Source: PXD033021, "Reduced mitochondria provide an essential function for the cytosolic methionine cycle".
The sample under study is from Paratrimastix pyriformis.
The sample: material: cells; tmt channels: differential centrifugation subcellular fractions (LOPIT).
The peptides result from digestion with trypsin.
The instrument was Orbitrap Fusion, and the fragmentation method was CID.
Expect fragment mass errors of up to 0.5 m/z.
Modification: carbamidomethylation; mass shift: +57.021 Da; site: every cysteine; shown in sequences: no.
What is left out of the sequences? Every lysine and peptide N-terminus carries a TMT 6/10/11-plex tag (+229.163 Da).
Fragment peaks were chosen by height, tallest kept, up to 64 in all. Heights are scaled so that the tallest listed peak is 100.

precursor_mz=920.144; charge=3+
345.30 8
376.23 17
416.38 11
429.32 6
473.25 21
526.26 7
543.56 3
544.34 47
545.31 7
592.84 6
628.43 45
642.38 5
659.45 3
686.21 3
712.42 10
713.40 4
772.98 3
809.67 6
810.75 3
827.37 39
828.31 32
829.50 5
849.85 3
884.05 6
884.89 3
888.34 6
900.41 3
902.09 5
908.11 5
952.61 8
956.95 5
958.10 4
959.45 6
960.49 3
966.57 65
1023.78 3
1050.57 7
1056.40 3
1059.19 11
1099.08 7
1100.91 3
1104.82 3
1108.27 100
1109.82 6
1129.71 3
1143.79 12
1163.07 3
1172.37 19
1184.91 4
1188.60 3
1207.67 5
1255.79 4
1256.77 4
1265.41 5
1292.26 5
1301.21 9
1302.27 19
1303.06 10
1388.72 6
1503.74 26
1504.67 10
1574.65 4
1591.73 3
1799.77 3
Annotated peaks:
| m/z | ion |
|---|---|
| 376.23 | y(1) |
| 473.25 | y(2) |
| 544.34 | y(3) |
| 659.45 | y(4) |
| 827.37 | y(6) |
| 592.84 | y(7)²⁺ |
| 1255.79 | y(8) |
| 628.43 | y(8)²⁺ |
| 849.85 | y(12)²⁺ |
| 1799.77 | y(13) |
| 900.41 | y(13)²⁺ |
| 1023.78 | y(15)²⁺ |
| 1059.19 | y(16)²⁺ |
| 1172.37 | y(18)²⁺ |
| 1207.67 | y(19)²⁺ |
| 345.30 | b(1) |
| 416.38 | b(2) |
| 959.45 | b(7) |
| 1188.60 | b(9) |
| 1388.72 | b(11) |
| 1503.74 | b(12) |
| 1574.65 | b(13) |
| 1108.27 | b(17)²⁺ |
| 1143.79 | b(18)²⁺ |
| 526.26 | y(3)-H2O |
| 712.42 | y(5)-H2O |
| 1163.07 | y(18)-H2O²⁺ |
| 1099.08 | b(17)-H2O²⁺ |
| 545.31 | y(3) M+1 |
| 960.49 | b(7) M+1 |
| 1256.77 | y(8) M+1 |
| 1504.67 | b(12) M+1 |
Proposed sequence: DAPEADMTQAEDAKPADAPK, 0.99
PTMs: only the fixed ones; Chemical formula: C109[13C]12H195N26[15N]3O41S; Intensity explained: 64%; Bond coverage: 15 of 19; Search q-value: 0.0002; Species: Paratrimastix pyriformis; Residues whose order the peaks leave open: P3-E4, D6-M7, A10-E11, P15-A16